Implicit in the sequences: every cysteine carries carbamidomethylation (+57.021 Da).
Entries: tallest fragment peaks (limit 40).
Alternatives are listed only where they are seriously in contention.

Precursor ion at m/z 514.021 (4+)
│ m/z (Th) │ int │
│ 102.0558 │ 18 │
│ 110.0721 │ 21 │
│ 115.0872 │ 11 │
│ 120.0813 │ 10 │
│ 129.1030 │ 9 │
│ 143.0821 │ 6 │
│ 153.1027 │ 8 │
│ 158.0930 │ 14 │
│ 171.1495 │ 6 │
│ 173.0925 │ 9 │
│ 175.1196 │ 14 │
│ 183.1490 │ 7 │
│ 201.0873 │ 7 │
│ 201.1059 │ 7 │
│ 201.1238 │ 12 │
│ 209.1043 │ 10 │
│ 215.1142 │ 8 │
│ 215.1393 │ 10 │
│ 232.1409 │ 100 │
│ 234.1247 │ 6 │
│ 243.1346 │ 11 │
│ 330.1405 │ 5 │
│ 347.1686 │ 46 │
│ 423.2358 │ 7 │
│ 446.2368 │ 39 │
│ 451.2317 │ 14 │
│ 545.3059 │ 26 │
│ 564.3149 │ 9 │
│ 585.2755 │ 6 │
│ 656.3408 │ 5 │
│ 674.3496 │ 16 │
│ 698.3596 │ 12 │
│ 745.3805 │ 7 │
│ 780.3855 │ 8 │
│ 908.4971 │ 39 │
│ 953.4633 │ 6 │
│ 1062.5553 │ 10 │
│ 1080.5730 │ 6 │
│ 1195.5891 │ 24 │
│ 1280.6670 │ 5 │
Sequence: IEAHLTDKATDIAEVVDGR - very strong, 99%
Modifications: none
Formula: C87H145N25O32
Matched intensity: 75%
Bond coverage: 13 of 18
Protein: Methyl-accepting chemotaxis protein (HMPREF9195_00325, A0AA87NN47)
Residues: 79-97
Measured neutral mass: 2052.055 Da
Order not fixed by the main ion series: I1-E2, A3-H4, T6-D7, K8-T10
Ions assigned: 102.0558 [E immonium], 110.0721 [H immonium], 158.0930 [y1-NH3], 173.0925 [int(AT)], 175.1196 [y1], 201.0873 [int(EA)], 209.1043 [int(AH)], 215.1142 [y2-NH3], 215.1393 [a2], 232.1409 [y2], 243.1346 [b2], 330.1405 [y3-NH3], 347.1686 [y3], 423.2358 [a4], 446.2368 [y4], 451.2317 [b4], 545.3059 [y5], 564.3149 [b5], 656.3408 [y6-H2O], 674.3496 [y6], 745.3805 [y7], 780.3855 [b7], 1062.5553 [b10-H2O], 1080.5730 [b10], 1195.5891 [b11]

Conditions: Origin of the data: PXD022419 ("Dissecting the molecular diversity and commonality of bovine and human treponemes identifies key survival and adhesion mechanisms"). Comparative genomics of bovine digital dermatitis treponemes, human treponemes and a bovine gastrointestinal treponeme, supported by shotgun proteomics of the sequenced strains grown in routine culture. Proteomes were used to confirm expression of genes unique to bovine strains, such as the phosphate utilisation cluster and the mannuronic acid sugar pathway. The sample: material: cell pellet. Cleaved with trypsin. These spectra were measured on Q Exactive.